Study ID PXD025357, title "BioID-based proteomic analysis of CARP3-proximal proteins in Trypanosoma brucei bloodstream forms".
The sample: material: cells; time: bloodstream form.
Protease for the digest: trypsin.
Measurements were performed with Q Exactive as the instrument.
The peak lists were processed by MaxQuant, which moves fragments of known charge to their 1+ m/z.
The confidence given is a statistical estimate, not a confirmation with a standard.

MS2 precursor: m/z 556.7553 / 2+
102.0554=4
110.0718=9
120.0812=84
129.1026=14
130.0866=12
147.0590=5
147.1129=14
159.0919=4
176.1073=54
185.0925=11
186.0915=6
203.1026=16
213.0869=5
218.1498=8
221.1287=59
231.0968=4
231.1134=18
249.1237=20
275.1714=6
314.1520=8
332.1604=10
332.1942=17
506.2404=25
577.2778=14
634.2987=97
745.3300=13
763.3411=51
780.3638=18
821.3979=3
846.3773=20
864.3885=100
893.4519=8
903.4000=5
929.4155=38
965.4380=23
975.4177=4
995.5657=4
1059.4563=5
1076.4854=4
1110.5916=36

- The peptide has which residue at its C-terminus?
  Lysine, symbol K.

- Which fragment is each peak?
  {"147.1129": "y1 +K", "218.1498": "y2 +A", "275.1714": "y3 +G", "332.1942": "y4 +G", "506.2404": "y5 +C[+71.0371]", "577.2778": "y6 +A", "634.2987": "y7 +G", "763.3411": "y8 +E", "864.3885": "y9 +T", "965.4380": "y10 +T", "249.1237": "b2 +FT", "129.1026": "y1-H2O", "130.0866": "y1-NH3", "745.3300": "y8-H2O", "846.3773": "y9-H2O", "231.1134": "b2-H2O", "332.1604": "b3-H2O", "221.1287": "a2", "185.0925": "internal TT-H2O", "203.1026": "internal TT", "213.0869": "internal TE-H2O", "231.0968": "internal TE", "102.0554": "E immonium", "120.0812": "F immonium"}

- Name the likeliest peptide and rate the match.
  FTTEGAC[+71.0371]GGAK
P(correct): 0.90
Lower-ranked matches: none in contention